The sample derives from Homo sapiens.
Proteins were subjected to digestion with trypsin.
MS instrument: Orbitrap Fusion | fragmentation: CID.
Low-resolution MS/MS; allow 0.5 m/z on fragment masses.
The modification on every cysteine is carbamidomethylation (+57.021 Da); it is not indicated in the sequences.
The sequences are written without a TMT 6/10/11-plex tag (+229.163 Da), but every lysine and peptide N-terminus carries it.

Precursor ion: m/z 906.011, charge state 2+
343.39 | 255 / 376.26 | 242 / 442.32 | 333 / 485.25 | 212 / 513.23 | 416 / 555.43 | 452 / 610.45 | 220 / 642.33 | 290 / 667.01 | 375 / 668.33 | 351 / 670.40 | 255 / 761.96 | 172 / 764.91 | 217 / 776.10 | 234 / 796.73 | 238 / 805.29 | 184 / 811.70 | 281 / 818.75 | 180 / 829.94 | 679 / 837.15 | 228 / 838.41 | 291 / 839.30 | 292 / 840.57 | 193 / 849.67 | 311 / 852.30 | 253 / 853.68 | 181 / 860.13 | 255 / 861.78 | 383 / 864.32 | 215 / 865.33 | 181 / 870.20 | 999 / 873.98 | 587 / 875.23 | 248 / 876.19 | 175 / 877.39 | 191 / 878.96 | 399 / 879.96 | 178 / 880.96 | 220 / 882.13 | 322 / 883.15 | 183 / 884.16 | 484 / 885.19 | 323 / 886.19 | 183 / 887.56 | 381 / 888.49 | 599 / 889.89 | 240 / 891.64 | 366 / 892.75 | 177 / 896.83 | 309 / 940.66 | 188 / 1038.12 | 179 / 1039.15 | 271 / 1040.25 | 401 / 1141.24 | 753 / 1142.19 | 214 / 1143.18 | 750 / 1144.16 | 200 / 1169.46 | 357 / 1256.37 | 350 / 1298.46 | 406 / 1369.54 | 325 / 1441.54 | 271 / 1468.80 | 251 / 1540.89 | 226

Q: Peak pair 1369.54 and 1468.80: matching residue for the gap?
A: The residue matching the gap of 99.26 is valine (V), residue mass 99.07.

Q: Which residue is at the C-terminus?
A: R (arginine).

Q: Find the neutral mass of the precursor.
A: In daltons, 1810.007, from (m/z − 1.00728) × 2.

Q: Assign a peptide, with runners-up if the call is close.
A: LVLLGADEEEPQLR [0.99]

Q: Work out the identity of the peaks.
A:
mz,ion
1143.18,y10
555.43,b3
513.23,y4
1298.46,b10
1040.25,b8
1169.46,b9
668.33,b4
1256.37,y11
442.32,b2
1369.54,y12
896.83,precursor-H2O^2
642.33,y5
1468.80,y13
1144.16,y10 iso1

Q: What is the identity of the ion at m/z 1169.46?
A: Peak m/z 1169.46 -> b9: the first 9 residues (LVLLGADEE), charge 1+.